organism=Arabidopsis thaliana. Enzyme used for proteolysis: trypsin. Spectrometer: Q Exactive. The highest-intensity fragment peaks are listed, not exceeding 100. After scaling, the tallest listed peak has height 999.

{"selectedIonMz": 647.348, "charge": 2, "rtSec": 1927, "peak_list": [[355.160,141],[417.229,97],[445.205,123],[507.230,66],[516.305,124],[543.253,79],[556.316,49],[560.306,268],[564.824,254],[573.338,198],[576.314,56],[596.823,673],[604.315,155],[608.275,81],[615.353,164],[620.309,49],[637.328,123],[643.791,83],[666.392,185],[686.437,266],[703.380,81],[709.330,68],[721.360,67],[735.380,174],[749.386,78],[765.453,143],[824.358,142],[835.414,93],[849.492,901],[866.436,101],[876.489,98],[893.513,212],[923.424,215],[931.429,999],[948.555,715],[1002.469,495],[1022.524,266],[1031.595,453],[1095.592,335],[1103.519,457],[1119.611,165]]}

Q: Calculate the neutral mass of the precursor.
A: 1292.681 Da, found by subtracting 1.00728 from the m/z and multiplying the difference by 2.

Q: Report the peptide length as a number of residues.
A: It contains 11 residues.

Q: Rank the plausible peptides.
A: TPM(+15.99)VYLNNVVK
Estimated confidence: confident
Not ruled out: none

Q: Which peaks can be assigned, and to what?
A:
445.205  b4
507.230  int PM(+15.99)VY
556.316  y5-NH3
564.824  y10-CH4SO++
573.338  y5
596.823  y10++
608.275  b5
615.353  parent-CH4SO++
721.360  b6
835.414  b7
849.492  y7
931.429  b8-H2O
948.555  y8
1031.595  y9-CH4SO
1095.592  y9

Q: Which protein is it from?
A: Cysteine synthase, chloroplastic/chromoplastic (OASB, P47999), residues 86 to 96.